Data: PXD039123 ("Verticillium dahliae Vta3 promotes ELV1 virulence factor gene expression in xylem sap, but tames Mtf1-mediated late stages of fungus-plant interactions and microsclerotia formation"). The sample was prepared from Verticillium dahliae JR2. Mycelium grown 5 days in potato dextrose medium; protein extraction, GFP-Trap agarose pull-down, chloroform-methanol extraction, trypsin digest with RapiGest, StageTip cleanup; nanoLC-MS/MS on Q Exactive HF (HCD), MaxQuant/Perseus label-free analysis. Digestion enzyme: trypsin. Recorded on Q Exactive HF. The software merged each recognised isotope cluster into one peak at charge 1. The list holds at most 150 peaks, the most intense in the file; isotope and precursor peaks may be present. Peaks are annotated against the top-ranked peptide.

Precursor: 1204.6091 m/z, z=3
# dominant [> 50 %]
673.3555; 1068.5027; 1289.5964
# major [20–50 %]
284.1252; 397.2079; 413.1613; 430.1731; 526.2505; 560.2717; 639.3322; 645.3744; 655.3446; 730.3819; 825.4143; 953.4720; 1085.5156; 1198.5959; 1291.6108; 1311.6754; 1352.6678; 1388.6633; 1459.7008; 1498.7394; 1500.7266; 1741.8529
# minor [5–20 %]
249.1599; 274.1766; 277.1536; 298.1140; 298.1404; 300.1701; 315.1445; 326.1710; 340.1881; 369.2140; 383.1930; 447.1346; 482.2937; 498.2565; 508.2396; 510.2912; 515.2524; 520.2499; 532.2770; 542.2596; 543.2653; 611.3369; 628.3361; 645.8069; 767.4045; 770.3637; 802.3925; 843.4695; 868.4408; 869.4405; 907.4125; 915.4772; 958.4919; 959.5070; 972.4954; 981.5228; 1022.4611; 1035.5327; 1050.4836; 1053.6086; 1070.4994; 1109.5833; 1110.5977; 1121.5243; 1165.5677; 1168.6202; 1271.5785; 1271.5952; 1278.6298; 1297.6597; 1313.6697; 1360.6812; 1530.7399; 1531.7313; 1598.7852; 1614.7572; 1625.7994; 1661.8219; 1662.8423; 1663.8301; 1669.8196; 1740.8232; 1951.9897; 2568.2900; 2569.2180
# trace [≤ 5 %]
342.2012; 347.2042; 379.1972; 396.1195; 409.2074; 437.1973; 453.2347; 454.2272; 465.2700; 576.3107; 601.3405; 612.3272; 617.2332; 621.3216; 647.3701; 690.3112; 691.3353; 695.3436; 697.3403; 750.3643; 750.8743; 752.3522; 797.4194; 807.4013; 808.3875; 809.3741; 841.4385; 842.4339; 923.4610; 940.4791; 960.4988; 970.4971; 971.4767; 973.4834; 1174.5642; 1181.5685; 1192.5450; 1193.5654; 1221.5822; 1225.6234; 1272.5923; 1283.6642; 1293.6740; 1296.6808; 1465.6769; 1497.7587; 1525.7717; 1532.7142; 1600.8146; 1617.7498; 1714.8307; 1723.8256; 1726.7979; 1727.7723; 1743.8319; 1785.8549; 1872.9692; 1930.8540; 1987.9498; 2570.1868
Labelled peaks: 274.1766 y3, 1661.8219 y16, 277.1536 b2, 560.2717 b5, 673.3555 b6, 841.4385 b8, 970.4971 b9, 1085.5156 b10, 1198.5959 b11, 1311.6754 b12, 1497.7587 b13, 1625.7994 b14, 1740.8232 b15, 1669.8196 b30^2, 542.2596 b5-H2O, 655.3446 b6-H2O, 1293.6740 b12-H2O, 1723.8256 b15-NH3, 249.1599 a2, 532.2770 a5, 284.1252 int. GPE, 298.1404 int. PAE, 326.1710 int. DPI, 340.1881 int. PEI, 342.2012 int. DLL, 383.1930 int. PAVD, 397.2079 int. LGPE, 430.1731 int. WQD, 447.1346 int. DESD, 454.2272 int. QDPI, 520.2499 int. PAVDH, 526.2505 int. PAEDL, 639.3322 int. PAEDLL
Assignment: YLGPEIPAEDLLWQDPIPAVDHPLIDESDVAAL (90%)
Modifications: none | Chemical formula: C166H251N37O53 | Monoisotopic mass: 3610.8083 Da | Precursor error: -0.8 ppm | Explained intensity: 36% | Bond coverage: 13 of 32 | Protein's organism: Verticillium dahliae | Observed mass: 3610.805 Da | Peptide ends: one end was not made by the enzyme